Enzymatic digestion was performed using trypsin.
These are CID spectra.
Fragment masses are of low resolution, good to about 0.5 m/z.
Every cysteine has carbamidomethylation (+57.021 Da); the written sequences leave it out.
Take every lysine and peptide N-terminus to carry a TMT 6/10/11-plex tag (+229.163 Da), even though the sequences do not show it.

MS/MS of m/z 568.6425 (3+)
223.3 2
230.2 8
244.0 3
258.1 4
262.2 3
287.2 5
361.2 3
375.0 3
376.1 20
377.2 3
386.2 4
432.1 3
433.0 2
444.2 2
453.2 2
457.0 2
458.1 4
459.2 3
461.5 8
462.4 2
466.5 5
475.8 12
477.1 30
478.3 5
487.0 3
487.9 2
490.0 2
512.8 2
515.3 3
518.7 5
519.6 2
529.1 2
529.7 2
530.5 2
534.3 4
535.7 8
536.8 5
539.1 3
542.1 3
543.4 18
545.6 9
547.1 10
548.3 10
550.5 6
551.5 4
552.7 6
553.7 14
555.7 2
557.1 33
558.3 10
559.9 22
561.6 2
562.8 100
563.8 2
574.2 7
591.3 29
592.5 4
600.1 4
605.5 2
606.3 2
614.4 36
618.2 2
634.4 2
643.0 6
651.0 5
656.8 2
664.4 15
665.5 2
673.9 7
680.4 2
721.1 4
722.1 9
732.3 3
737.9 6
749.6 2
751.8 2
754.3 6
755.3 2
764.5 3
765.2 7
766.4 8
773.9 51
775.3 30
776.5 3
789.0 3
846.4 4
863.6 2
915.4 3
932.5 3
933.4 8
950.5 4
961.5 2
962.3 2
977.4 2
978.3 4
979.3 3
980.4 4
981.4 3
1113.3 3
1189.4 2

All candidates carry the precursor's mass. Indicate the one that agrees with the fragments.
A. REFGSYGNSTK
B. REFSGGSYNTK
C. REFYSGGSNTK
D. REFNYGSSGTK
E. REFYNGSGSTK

REFSGGSYNTK, labeled B. A count of matched b and y ions gives 8 for A, 18 for B, 12 for C, 12 for D and 10 for E.

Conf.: 0.99
Explained peaks:
376.1	y_1
477.1	y_2
591.3	y_3
754.3	y_4
1189.4	y_9
386.2	b_1
515.3	b_2
950.5	b_7
475.8	b_7++
1113.3	b_8
557.1	b_8++
614.4	b_9++
562.8	precursor-H2O+++
377.2	y_1 isotope
755.3	y_4 isotope